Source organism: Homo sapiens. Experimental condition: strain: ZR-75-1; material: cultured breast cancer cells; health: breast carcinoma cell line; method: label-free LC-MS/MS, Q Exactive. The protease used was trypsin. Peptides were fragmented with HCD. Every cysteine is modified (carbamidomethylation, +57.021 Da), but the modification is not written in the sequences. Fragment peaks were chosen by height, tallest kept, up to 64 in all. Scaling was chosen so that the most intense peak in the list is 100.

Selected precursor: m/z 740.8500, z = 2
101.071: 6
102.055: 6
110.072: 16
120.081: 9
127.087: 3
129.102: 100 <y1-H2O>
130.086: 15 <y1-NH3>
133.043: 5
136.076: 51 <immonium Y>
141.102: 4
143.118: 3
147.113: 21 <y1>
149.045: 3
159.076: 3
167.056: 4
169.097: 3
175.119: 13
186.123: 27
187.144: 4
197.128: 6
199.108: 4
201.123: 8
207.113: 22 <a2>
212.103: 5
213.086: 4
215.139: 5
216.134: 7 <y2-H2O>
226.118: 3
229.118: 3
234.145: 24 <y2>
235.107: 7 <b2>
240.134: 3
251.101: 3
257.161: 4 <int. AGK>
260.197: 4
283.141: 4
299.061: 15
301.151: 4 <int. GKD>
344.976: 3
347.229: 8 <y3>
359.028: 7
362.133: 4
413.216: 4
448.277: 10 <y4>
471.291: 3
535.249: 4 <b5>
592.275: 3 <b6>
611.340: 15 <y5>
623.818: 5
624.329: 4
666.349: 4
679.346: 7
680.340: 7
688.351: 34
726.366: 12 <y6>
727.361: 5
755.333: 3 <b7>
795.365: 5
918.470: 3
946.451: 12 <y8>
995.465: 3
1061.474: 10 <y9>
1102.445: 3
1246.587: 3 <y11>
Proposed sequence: YAGKDGYN[Deamidated]YTLSK 99%
Molecular formula: C67H97N15O23; Calculated monoisotopic mass: 1479.6882 Da; Precursor mass error: -1.8 ppm; Matched intensity: 55%; Protein's organism: Homo sapiens; Neutral mass: 1479.685 Da; Order not fixed by the main ion series: Y1-A2, G3-K4